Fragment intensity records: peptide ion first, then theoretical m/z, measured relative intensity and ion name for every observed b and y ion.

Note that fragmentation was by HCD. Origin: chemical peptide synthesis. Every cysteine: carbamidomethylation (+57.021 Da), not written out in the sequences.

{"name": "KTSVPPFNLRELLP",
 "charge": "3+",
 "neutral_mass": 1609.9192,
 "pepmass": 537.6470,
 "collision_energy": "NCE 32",
 "mzs": [116.071, 229.155, 230.150, 257.155, 416.250, 513.303, 627.382, 635.351, 691.893, 748.435, 757.424, 854.509, 871.467, 984.551],
 "intensities": [1000, 50, 30, 10, 180, 50, 20, 140, 320, 240, 30, 50, 20, 30],
 "ann": ["y1", "y2", "b2", "b5(2+)", "b4", "b5", "y5", "b11(2+)", "b12(2+)", "b13(2+)", "b7", "y7", "b8", "b9"]}

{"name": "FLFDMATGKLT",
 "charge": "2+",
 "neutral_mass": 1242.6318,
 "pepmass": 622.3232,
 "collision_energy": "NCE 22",
 "mzs": [120.066, 261.160, 408.228, 418.266, 506.252, 519.314, 523.255, 562.794, 590.351, 654.296, 721.391, 836.418, 983.487, 1011.497, 1124.581],
 "intensities": [200, 620, 160, 140, 210, 160, 200, 410, 280, 150, 160, 370, 1000, 510, 190],
 "ann": ["y1", "b2", "b3", "y4", "b9(2+)", "y5", "b4", "b10(2+)", "y6", "b5", "y7", "y8", "y9", "b9", "b10"]}

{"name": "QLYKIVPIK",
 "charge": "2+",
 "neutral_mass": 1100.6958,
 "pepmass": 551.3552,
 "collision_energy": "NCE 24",
 "mzs": [147.113, 242.150, 260.197, 357.250, 405.213, 421.760, 430.784, 456.318, 478.302, 487.326, 569.402, 646.392, 697.497, 745.461, 842.513, 860.560, 955.598, 973.644],
 "intensities": [610, 420, 80, 830, 140, 100, 110, 240, 70, 120, 210, 70, 260, 320, 40, 1000, 320, 50],
 "ann": ["y1", "b2", "y2", "y3", "b3", "b7(2+)", "y7(2+)", "y4", "b8(2+)", "y8(2+)", "y5", "b5", "y6", "b6", "b7", "y7", "b8", "y8"]}